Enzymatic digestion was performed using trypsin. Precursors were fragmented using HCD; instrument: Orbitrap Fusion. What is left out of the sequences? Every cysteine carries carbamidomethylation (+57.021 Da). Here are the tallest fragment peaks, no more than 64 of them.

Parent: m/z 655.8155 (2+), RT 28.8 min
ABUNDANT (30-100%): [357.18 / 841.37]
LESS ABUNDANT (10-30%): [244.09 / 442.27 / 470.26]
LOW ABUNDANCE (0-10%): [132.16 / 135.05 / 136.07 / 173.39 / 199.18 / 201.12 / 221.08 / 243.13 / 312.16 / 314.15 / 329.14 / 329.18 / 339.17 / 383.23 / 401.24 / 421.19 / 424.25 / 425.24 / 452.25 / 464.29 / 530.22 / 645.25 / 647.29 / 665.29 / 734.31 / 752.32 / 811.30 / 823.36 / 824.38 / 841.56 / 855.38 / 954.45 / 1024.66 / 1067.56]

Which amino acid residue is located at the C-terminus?
Alanine, written A.

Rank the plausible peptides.
GGELIPVDSEHSA
Match probability: 99%
Other contenders: none close

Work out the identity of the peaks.
314.15 is y3, 530.22 is y5, 645.25 is y6, 841.37 is y8, 421.19 is y8^2+, 954.45 is y9, 244.09 is b3, 357.18 is b4, 470.26 is b5, 823.36 is y8-H2O, 339.17 is b4-H2O, 452.25 is b5-H2O, 329.18 is a4, 442.27 is a5, 647.29 is precursor-NH3^2+, 243.13 is int. EL, 312.16 is int. PVD, 425.24 is int. IPVD, 665.29 is int. PVDSEH